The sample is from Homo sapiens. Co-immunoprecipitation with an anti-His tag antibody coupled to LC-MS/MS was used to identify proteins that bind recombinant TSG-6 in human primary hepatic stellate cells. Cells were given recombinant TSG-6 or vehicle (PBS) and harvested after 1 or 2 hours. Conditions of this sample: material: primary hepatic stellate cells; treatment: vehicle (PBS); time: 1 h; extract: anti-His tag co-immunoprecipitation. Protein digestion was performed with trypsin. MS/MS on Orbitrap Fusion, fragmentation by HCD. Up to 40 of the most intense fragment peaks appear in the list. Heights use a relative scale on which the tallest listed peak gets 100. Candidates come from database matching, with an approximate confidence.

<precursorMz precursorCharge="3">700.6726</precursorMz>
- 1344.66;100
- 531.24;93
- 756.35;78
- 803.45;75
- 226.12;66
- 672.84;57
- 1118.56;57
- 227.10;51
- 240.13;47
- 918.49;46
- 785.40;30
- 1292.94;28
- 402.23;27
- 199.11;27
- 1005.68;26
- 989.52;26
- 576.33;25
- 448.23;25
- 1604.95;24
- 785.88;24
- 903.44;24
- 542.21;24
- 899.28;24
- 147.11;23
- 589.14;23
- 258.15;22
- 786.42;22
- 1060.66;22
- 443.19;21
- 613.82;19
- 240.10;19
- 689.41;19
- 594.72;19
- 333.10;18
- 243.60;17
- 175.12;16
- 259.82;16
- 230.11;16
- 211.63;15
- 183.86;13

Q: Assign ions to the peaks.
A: {"y1": 175.12, "internal PE-CO": 199.11, "internal PQ": 226.12, "internal PE": 227.10, "b2-H2O": 240.13, "b2": 258.15, "y7^2": 402.23, "y3": 448.23, "b5": 531.24, "internal PEEAD": 542.21, "y4": 576.33, "y12^2": 672.84, "y5": 689.41, "b7": 756.35, "y14^2": 785.40, "y7-NH3": 786.42, "y7": 803.45, "y8": 918.49, "y9": 989.52, "y10": 1118.56, "y12": 1344.66}

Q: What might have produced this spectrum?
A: KEASDPQPEEADGGLKSWR (0.99)

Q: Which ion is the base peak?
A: The signal at m/z 1344.66 corresponds to y12, namely the last 12 residues (PEEADGGLKSWR), charge 1+.

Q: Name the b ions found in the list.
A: b2, b5 and b7.

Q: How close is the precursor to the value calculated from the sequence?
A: +1.9 ppm, based on a calculated m/z of 700.6713.